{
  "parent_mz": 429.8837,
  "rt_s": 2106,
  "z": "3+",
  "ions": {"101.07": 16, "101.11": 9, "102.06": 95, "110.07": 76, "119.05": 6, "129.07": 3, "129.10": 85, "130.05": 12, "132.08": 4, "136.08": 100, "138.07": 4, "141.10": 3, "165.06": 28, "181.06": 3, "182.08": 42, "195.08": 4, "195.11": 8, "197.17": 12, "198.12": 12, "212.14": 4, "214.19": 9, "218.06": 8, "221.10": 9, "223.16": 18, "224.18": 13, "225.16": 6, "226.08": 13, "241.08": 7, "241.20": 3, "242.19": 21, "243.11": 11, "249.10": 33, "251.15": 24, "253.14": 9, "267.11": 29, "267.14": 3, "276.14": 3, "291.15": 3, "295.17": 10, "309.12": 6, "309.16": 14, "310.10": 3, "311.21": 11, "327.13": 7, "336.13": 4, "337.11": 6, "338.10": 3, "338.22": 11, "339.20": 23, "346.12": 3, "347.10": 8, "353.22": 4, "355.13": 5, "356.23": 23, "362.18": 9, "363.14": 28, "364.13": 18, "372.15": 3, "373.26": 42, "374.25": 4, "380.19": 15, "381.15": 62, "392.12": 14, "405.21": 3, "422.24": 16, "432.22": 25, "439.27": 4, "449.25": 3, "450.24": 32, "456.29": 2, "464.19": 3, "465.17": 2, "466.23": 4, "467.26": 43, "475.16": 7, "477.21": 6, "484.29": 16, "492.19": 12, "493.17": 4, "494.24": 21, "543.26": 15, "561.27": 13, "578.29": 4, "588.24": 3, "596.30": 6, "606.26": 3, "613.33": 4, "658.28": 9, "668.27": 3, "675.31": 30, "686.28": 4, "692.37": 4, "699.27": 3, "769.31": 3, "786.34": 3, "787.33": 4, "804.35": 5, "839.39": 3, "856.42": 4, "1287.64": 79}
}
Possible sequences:
- KLNQENEHIY | 99%
Elemental formula: C56H86N16O19
Precursor error: +2.9 ppm
Intensity explained: 57%
Cleavages seen: 8 of 9
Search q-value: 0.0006
Protein match: PAT complex subunit CCDC47 (CCDC47, Q96A33)
Species: Homo sapiens
Precursor neutral mass: 1286.629 Da
Residues whose order the peaks leave open: K1-L2
Interpreted peaks:
m/z 182.08: y1
m/z 295.17: y2
m/z 432.22: y3
m/z 561.27: y4
m/z 675.31: y5
m/z 804.35: y6
m/z 242.19: b2
m/z 356.23: b3
m/z 484.29: b4
m/z 613.33: b5
m/z 856.42: b7
m/z 543.26: y4-18
m/z 658.28: y5-17
m/z 786.34: y6-18
m/z 787.33: y6-17
m/z 224.18: b2-18
m/z 225.16: b2-17
m/z 338.22: b3-18
m/z 339.20: b3-17
m/z 467.26: b4-17
m/z 596.30: b5-17
m/z 839.39: b7-17
m/z 101.11: a1
m/z 214.19: a2
m/z 456.29: a4
m/z 1287.64: precursor
m/z 362.18: internal EHI-18
m/z 363.14: internal NEH-18
m/z 372.15: internal NQE
m/z 380.19: internal EHI
m/z 381.15: internal NEH
m/z 494.24: internal NEHI
m/z 101.07: immonium Q
m/z 102.06: immonium E
m/z 110.07: immonium H
m/z 136.08: immonium Y

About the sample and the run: Organism(s): Homo sapiens. Sample conditions: extract: MHC class I immunoprecipitated peptides. Prep note: protease digestion skipped. For these measurements the instrument was orbitrap.